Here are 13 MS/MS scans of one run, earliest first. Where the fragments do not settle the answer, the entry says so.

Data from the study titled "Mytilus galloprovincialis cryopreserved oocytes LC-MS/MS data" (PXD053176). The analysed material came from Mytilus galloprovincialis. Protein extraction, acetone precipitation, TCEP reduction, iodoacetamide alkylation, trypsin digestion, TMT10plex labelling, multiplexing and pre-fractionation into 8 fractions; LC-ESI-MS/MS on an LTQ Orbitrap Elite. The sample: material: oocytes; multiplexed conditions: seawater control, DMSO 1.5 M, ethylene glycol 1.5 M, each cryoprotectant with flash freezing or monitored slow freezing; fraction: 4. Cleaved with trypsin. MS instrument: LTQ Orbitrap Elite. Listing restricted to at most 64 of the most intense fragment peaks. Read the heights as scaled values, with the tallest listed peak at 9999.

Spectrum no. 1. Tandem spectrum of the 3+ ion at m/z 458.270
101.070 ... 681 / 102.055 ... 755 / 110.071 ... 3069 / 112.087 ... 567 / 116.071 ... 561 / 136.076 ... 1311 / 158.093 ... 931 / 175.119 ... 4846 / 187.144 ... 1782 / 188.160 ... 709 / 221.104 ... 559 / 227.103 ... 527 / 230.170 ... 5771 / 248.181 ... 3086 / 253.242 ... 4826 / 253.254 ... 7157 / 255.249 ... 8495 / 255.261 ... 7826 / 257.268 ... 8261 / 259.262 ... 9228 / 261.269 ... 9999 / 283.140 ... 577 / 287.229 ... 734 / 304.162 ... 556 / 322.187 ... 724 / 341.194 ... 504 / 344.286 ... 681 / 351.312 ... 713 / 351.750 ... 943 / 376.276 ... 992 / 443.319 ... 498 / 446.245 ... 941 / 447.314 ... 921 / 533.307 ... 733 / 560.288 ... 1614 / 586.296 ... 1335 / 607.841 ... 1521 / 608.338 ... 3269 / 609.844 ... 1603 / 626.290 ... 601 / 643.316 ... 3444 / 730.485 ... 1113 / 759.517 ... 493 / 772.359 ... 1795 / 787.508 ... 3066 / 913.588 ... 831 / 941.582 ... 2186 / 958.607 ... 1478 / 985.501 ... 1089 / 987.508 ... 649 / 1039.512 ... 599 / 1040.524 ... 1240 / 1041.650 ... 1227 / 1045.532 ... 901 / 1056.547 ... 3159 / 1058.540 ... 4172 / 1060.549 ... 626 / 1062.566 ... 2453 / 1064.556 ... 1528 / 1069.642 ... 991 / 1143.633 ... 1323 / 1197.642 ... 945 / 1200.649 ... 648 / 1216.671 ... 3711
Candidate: [TMT6plex]-K[TMT6plex]E[Methyl]GPGQER (0.40) or anything else (0.60)
Precursor neutral mass: 1371.788 Da
Ion assignments: 101.070: imm(Q), 102.055: imm(E), 112.087: imm(R-NH3), 158.093: y1-NH3, 175.119: y1, 230.170: tag ion, 304.162: y2, 586.296: y5, 626.290: y6-NH3, 643.316: y6, 730.485: b2, 759.517: a3, 787.508: b3, 913.588: a5, 941.582: b5, 1041.650: a6, 1069.642: b6

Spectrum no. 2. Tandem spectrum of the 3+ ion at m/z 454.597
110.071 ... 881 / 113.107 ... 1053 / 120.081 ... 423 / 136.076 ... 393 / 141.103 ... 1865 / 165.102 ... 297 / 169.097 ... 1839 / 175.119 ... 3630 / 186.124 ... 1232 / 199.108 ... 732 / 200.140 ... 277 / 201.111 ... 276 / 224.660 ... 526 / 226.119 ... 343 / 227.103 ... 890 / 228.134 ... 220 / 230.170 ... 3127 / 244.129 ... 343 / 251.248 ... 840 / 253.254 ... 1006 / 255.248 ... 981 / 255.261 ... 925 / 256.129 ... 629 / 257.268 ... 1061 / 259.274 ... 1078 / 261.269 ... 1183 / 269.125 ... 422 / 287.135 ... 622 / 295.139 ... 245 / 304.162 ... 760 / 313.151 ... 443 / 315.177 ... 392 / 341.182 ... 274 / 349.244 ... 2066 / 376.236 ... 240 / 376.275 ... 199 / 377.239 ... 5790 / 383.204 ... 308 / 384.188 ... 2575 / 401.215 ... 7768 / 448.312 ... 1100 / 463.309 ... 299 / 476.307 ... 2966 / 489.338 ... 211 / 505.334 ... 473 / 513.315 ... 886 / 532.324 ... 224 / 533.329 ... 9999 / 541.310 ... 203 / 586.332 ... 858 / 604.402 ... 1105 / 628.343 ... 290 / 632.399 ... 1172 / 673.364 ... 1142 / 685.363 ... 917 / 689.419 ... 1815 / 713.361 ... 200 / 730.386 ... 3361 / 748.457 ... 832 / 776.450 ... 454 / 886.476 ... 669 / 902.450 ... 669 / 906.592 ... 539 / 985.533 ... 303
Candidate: unknown
Precursor neutral mass: 1360.769 Da

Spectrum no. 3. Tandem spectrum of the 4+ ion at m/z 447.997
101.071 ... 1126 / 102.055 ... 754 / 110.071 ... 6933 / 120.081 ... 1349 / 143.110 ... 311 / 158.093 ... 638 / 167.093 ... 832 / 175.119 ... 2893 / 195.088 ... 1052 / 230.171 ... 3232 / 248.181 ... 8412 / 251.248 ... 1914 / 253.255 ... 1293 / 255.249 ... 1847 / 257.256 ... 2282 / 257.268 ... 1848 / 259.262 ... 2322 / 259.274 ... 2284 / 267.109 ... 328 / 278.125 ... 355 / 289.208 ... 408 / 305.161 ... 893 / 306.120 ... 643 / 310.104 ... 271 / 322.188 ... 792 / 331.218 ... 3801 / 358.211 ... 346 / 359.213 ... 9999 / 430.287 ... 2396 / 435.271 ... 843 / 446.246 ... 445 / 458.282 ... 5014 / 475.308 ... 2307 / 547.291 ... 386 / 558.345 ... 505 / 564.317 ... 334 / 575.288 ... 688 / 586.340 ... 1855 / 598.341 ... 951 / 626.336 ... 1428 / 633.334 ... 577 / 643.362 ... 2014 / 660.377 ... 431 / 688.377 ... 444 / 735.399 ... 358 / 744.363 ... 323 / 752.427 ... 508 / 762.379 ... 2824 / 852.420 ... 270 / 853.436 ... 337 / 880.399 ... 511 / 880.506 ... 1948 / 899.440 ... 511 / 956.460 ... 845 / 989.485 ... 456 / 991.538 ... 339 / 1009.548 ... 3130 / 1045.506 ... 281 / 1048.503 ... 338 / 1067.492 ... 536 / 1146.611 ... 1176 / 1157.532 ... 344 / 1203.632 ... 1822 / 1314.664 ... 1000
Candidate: not identified
Precursor neutral mass: 1787.959 Da

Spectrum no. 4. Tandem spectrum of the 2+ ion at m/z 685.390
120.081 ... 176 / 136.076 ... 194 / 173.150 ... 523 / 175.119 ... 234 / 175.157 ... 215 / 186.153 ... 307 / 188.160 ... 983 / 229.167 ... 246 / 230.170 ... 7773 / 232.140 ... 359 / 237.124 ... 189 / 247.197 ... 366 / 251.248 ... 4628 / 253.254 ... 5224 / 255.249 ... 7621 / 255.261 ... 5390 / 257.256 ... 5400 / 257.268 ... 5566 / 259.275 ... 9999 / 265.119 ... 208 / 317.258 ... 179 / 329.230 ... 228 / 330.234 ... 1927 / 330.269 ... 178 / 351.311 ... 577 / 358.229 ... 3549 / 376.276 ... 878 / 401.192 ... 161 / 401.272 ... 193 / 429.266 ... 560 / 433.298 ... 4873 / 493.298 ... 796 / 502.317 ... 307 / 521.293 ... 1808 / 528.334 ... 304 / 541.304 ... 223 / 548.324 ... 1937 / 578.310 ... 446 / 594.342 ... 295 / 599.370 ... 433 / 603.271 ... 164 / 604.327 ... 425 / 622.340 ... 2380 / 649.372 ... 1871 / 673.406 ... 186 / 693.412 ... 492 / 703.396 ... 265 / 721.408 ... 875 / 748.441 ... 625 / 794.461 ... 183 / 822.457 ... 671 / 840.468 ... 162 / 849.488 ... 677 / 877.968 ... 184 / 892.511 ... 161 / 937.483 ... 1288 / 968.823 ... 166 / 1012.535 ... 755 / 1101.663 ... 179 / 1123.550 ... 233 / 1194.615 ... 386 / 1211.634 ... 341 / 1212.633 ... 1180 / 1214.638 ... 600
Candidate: [TMT6plex]-QYTVTN[Deamidated]GK[TMT6plex] (0.99)
Molecular formula: C55[13C]8H102N12[15N]2O19
Protein: Uncharacterized protein (MGAL_10B080772, A0A8B6E1M7)
Precursor neutral mass: 1368.765 Da
Residues the ladder does not order: none
Ion assignments: 136.076: imm(Y), 230.170: tag ion, 330.234: a1, 358.229: b1, 376.276: y1, 433.298: y2, 493.298: a2, 521.293: b2, 548.324: y3, 594.342: a3, 604.327: b3-H2O, 622.340: b3, 649.372: y4, 693.412: a4, 703.396: b4-H2O, 721.408: b4, 748.441: y5, 794.461: a5, 822.457: b5, 849.488: y6, 937.483: b6

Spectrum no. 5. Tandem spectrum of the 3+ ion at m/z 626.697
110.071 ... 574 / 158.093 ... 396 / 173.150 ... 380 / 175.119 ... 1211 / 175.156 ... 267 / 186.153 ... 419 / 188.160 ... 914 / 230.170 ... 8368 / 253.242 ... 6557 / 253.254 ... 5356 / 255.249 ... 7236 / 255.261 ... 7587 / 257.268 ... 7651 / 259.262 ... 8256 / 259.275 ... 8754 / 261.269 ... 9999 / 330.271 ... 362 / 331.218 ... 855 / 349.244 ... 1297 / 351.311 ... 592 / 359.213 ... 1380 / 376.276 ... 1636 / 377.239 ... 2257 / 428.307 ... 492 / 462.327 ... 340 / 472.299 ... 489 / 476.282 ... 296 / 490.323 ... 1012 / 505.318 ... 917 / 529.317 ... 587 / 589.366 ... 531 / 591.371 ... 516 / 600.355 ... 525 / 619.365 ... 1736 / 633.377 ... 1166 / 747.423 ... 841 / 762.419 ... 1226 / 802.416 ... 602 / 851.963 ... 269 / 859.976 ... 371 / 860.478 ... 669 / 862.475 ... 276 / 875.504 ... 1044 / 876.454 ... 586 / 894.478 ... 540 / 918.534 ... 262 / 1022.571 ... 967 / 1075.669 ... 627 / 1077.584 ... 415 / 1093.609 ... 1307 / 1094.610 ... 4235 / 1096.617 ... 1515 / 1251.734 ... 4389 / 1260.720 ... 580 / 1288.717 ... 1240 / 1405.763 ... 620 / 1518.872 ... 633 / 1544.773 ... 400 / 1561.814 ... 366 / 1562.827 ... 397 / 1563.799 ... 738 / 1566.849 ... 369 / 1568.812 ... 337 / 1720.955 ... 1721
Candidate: [TMT6plex]-ELGASDK[TMT6plex]EILTSR picked at isotope +1 (0.90)
Molecular formula: C75[13C]8H143N19[15N]2O27
Protein: polyribonucleotide nucleotidyltransferase (MGAL_10B011265, A0A8B6GQH5)
Precursor neutral mass: 1877.069 Da (M+1 peak)
Residues the ladder does not order: S5-D6, K7-E8, L10-S12
Ion assignments: 158.093: y1-NH3, 175.119: y1, 230.170: tag ion, 331.218: a1, 359.213: b1, 472.299: b2, 476.282: y4, 529.317: b3, 589.366: y5, 600.355: b4, 802.416: b6, 1075.669: y7, 1260.720: a8, 1288.717: b8, 1518.872: y12

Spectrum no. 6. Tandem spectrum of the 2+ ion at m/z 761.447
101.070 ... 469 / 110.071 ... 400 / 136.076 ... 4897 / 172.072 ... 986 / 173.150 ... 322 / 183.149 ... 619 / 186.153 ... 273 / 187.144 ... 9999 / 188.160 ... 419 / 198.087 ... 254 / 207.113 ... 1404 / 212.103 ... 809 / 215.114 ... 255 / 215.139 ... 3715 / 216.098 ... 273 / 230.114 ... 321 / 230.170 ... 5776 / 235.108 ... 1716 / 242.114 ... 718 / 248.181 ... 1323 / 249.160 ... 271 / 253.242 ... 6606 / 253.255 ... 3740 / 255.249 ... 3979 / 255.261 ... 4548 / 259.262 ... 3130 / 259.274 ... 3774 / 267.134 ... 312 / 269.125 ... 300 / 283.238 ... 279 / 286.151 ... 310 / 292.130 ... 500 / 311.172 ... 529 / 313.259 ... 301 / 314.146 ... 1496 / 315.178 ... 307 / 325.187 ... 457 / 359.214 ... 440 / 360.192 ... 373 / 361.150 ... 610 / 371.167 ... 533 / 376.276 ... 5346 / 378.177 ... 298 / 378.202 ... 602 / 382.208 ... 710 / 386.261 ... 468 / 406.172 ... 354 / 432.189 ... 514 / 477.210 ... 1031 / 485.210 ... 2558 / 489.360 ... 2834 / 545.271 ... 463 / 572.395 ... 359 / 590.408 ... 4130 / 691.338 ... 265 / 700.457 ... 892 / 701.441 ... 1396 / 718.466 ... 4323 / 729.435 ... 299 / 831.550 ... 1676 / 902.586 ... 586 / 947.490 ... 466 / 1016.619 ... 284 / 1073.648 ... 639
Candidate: TIYAGNAIQTLK[TMT6plex] (0.99)
Molecular formula: C66[13C]4H117N16[15N]O20
Protein: Electron transfer flavoprotein subunit alpha (MGAL_10B018844, A0A8B6GN87)
Precursor neutral mass: 1520.879 Da
Residues the ladder does not order: T1-I2, G5-N6
Ion assignments: 101.070: imm(Q), 136.076: imm(Y), 172.072: internal GN, 187.144: a2, 207.113: internal YA-CO, 212.103: internal QT-H2O, 215.139: b2, 230.114: internal QT, 230.170: tag ion, 235.108: internal YA, 292.130: internal YAG, 314.146: internal AGNA, 360.192: b3-H2O, 376.276: y1, 378.202: b3, 406.172: internal YAGN, 489.360: y2, 572.395: y3-H2O, 590.408: y3, 691.338: b7, 700.457: y4-H2O, 701.441: y4-NH3, 718.466: y4, 831.550: y5, 902.586: y6, 1073.648: y8

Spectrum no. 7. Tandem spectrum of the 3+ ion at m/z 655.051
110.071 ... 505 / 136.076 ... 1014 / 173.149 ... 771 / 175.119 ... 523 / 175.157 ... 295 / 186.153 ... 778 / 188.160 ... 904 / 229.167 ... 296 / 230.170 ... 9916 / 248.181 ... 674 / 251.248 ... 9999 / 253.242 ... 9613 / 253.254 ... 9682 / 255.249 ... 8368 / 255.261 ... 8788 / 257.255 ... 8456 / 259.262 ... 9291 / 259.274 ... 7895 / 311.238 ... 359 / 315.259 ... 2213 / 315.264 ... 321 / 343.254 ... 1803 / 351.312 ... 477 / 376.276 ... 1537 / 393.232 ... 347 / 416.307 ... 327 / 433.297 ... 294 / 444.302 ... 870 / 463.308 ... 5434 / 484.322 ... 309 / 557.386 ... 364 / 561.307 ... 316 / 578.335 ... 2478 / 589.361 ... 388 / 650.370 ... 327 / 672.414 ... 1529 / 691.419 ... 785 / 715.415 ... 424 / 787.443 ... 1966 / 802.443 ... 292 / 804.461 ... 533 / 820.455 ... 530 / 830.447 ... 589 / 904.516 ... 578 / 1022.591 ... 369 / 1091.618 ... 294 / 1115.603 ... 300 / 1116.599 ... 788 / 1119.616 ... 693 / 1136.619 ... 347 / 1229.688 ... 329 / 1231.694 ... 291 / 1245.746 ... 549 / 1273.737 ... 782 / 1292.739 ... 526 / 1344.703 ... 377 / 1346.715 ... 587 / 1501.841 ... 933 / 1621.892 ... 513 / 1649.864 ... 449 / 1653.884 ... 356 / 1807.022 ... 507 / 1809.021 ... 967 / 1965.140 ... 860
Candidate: [TMT6plex]-LQQAK[TMT6plex]DELSDK[TMT6plex] picked at isotope +1 (0.25) or [TMT6plex]-LQQ[Deamidated]AK[TMT6plex]DELSDK[TMT6plex] (0.20) or [TMT6plex]-LQ[Deamidated]QAK[TMT6plex]DELSDK[TMT6plex] (0.20) or [TMT6plex]-LQQAK[TMT6plex]DELDSK[TMT6plex] picked at isotope +1 (0.05) or anything else (0.30)
Precursor neutral mass: 1962.131 Da (M+1 peak)
Ion assignments for the leading candidate: 230.170: tag ion, 315.259: a1, 343.254: b1, 376.276: y1, 561.307: y3-NH3, 578.335: y3, 691.419: y4, 820.455: y5, 1292.739: y7

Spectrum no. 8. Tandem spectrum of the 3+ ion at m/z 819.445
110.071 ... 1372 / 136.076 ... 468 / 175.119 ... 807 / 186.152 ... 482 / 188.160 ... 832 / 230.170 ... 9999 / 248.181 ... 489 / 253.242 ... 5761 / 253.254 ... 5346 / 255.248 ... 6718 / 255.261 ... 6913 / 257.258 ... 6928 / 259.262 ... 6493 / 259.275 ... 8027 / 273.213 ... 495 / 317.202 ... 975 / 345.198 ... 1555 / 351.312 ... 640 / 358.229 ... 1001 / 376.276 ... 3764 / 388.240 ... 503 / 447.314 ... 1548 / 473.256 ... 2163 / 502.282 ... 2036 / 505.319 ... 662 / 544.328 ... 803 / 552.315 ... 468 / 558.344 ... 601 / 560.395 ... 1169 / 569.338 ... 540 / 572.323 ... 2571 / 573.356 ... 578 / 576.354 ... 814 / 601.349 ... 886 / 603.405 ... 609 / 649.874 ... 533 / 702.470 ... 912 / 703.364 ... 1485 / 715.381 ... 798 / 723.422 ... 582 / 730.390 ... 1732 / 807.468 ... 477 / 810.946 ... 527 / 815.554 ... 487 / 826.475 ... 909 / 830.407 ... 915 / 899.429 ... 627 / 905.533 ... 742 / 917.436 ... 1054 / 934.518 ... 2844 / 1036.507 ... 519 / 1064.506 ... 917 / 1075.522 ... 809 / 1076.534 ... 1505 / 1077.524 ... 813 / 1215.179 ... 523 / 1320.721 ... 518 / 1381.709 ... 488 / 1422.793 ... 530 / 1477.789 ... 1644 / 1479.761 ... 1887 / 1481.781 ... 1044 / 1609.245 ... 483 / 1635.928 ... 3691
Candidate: [TMT6plex]-QLEDN[Deamidated]SFPQTHNIVGAVK[TMT6plex] (0.85) or anything else (0.15)
Molecular formula: C103[13C]8H176N26[15N]2O34
Protein: Pyruvate dehydrogenase E1 component subunit beta (MGAL_10B004524, A0A8B6FHZ6)
Precursor neutral mass: 2455.313 Da
Residues the ladder does not order: L2-D4, P8-N12, G15-V17
Ion assignments: 110.071: imm(H), 230.170: tag ion, 358.229: b1, 376.276: y1, 603.405: y4, 702.470: y5, 715.381: b4, 815.554: y6, 830.407: b5, 899.429: b6-H2O, 917.436: b6, 1036.507: a7, 1064.506: b7

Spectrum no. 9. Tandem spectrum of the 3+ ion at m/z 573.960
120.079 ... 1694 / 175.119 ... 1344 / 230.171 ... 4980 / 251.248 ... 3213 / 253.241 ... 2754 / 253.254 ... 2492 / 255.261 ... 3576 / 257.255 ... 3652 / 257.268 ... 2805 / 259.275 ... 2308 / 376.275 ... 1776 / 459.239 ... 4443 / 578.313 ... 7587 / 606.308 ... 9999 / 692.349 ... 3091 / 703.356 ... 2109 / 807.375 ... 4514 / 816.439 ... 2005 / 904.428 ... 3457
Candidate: [TMT6plex]-GDGFPLPN[Deamidated]GGFQQR (0.90)
Molecular formula: C74[13C]4H115N20[15N]O23
Precursor neutral mass: 1718.858 Da
Residues the ladder does not order: G1-G3, G9-Q13
Ion assignments: 120.079: imm(F), 175.119: y1, 230.171: tag ion, 459.239: b3, 578.313: a4, 606.308: b4, 692.349: y6, 703.356: b5, 807.375: y7, 816.439: b6, 904.428: y8

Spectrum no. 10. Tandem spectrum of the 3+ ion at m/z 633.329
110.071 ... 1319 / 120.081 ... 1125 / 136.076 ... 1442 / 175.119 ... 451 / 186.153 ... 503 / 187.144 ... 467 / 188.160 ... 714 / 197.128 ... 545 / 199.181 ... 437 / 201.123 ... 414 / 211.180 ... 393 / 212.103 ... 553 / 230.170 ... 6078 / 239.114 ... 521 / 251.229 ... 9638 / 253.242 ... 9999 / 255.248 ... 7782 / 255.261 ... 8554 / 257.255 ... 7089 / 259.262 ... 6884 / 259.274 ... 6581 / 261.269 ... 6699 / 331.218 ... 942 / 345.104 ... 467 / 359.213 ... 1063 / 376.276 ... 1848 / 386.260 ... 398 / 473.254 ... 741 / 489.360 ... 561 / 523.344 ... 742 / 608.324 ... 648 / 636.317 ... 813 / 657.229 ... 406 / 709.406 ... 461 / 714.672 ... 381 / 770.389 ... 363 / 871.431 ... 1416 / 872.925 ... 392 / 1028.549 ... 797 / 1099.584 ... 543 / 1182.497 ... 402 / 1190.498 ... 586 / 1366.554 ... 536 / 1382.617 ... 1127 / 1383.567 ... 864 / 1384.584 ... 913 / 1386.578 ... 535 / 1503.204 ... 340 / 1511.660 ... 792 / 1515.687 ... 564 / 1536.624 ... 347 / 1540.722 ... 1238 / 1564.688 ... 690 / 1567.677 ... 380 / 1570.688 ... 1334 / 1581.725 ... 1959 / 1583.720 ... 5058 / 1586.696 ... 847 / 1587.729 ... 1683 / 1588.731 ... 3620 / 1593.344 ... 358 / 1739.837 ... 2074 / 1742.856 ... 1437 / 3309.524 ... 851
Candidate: [TMT6plex]-ENYYAPSLGEFK[TMT6plex] with a sodium ion in place of a proton (+21.982 Da); the site is not settled (0.40) or anything else (0.60)
Precursor neutral mass: 1896.965 Da
Ion assignments: 120.081: imm(F), 136.076: imm(Y), 230.170: tag ion, 331.218: a1, 359.213: b1, 376.276: y1, 473.254: b2, 523.344: y2, 608.324: a3, 636.317: b3, 770.389: y11^2+, 1028.549: y7, 1099.584: y8

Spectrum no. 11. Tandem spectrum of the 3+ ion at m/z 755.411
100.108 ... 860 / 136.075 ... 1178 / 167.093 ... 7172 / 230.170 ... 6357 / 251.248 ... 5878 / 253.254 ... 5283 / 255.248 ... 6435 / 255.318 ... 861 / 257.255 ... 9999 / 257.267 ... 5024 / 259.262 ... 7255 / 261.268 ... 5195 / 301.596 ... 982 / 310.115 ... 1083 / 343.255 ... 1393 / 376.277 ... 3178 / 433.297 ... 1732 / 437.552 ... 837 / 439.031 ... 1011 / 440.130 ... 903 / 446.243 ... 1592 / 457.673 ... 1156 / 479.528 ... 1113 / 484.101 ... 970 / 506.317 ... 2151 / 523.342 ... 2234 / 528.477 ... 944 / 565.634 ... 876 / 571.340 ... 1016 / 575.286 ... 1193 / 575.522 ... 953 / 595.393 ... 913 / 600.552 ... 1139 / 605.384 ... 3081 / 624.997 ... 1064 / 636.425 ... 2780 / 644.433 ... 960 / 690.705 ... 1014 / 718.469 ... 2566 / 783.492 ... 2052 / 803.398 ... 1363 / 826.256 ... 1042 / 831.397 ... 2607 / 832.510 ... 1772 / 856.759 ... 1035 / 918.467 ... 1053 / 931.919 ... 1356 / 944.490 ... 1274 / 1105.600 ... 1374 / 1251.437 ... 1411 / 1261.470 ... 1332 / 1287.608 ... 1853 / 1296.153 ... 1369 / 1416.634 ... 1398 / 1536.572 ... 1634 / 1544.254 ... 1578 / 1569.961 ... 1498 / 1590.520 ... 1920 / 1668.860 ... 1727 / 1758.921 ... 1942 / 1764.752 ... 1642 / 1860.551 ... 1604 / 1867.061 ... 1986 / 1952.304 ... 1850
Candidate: [TMT6plex]-IYVINASDLQPADSN[Deamidated]GK[TMT6plex] (0.70) or anything else (0.30)
Precursor neutral mass: 2263.211 Da
Ion assignments: 136.075: imm(Y), 230.170: tag ion, 343.255: b1, 376.277: y1, 433.297: y2, 506.317: b2, 605.384: b3, 718.469: b4, 803.398: y6-H2O, 832.510: b5, 918.467: y7, 1105.600: b8, 1758.921: y15

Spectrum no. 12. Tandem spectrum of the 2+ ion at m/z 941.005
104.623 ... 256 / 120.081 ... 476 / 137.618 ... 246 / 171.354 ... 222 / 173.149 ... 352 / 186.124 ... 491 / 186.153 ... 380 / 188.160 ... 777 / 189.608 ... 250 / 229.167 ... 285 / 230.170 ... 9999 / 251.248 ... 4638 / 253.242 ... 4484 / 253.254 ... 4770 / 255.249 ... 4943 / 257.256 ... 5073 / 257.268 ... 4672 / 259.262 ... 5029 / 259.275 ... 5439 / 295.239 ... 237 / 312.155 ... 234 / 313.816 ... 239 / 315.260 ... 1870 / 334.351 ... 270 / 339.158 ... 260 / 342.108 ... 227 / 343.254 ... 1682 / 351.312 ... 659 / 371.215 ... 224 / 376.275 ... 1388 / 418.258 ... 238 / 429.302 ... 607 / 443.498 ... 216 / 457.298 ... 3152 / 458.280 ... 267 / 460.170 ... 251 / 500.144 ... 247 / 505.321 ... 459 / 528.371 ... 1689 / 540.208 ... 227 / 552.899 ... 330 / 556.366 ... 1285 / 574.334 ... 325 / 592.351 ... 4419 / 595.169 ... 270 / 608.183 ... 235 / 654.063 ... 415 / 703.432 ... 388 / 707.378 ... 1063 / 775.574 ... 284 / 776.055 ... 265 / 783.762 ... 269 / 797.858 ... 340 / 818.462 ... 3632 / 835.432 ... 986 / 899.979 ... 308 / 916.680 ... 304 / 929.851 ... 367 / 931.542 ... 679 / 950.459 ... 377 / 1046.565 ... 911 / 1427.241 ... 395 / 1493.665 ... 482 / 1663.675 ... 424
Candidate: [TMT6plex]-LNVFDIDQN[Deamidated]SEK[TMT6plex] (0.99)
Molecular formula: C77[13C]8H135N17[15N]2O28
Protein: ZP domain-containing protein (MGAL_10B052630, A0A8B6FDI6)
Precursor neutral mass: 1879.995 Da
Residues the ladder does not order: none
Ion assignments: 120.081: imm(F), 230.170: tag ion, 315.260: a1, 343.254: b1, 376.275: y1, 429.302: a2, 457.298: b2, 460.170: internal QN[Deamidated]SE, 505.321: y2, 528.371: a3, 556.366: b3, 574.334: y3-H2O, 592.351: y3, 703.432: b4, 707.378: y4, 818.462: b5, 835.432: y5, 931.542: b6, 950.459: y6, 1046.565: b7

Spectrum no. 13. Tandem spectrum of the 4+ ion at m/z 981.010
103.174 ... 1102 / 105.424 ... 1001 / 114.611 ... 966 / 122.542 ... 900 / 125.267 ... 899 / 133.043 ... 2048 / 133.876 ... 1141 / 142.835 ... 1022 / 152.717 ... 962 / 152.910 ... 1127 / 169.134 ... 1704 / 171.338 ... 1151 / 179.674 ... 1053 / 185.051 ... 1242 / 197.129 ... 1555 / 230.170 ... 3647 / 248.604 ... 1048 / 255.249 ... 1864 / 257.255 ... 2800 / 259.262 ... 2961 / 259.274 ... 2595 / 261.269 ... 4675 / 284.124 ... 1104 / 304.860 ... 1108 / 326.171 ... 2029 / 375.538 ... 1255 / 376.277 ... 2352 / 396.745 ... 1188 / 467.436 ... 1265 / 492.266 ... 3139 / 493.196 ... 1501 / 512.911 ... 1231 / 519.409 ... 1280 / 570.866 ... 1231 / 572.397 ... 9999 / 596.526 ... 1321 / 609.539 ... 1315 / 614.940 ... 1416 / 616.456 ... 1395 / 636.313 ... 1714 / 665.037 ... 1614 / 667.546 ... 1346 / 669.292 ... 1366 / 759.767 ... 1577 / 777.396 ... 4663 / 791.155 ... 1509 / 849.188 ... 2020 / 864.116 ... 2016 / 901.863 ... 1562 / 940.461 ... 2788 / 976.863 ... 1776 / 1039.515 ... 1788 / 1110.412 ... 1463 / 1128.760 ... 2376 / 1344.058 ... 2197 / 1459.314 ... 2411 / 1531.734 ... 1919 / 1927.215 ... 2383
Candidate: [TMT6plex]-FN[Deamidated]GVEYVC[Carbamidomethyl]C[Carbamidomethyl]PDEQAEK[TMT6plex]PLDVPVELTPVK[TMT6plex] (0.60) or anything else (0.40)
Precursor neutral mass: 3920.011 Da
Ion assignments: 133.043: imm(C(cam)), 230.170: tag ion, 326.171: internal PLD, 376.277: y1, 492.266: b2, 572.397: y3, 777.396: b5, 940.461: b6